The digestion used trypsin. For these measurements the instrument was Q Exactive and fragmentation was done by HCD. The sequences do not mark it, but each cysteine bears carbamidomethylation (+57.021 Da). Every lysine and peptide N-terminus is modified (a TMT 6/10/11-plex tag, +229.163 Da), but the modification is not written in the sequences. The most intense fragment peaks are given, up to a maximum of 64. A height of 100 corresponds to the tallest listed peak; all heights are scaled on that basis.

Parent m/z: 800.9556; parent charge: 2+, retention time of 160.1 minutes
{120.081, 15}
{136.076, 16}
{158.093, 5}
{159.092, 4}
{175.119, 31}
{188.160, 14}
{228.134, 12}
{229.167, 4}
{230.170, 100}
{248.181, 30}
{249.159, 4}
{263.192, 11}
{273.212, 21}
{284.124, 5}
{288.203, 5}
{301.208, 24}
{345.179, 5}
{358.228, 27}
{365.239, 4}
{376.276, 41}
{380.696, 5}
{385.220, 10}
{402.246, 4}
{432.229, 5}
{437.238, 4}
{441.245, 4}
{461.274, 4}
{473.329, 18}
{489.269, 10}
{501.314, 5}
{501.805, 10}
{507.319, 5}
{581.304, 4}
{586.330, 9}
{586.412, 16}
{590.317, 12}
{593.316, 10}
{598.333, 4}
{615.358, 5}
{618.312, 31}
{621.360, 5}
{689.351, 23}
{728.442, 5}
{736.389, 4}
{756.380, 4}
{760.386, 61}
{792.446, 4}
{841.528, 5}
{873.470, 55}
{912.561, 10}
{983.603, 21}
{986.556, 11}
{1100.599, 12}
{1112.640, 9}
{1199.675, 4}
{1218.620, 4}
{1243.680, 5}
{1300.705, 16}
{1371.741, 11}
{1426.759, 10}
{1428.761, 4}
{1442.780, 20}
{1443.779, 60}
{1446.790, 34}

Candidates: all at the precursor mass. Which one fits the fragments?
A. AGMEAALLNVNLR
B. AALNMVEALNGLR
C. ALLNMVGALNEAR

Answer: A
How many b and y ions match? 22 for A, 4 for B and 3 for C.

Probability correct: 99%
Assigned peaks: 175.119: y1+, 288.203: y2+, 402.246: y3+, 501.314: y4+, 615.358: y5+, 728.442: y6+, 841.528: y7+, 912.561: y8+, 983.603: y9+, 1112.640: y10+, 1243.680: y11+, 1300.705: y12+, 301.208: b1+, 358.228: b2+, 489.269: b3+, 618.312: b4+, 689.351: b5+, 760.386: b6+, 873.470: b7+, 986.556: b8+, 1100.599: b9+, 1199.675: b10+, 158.093: y1-NH3+, 385.220: y3-NH3+, 598.333: y5-NH3+, 273.212: a1+, 461.274: a3+, 590.317: a4+, 792.446: precursor-NH3++, 228.134: int(LN), 441.245: int(LNVN), 230.170: tag ion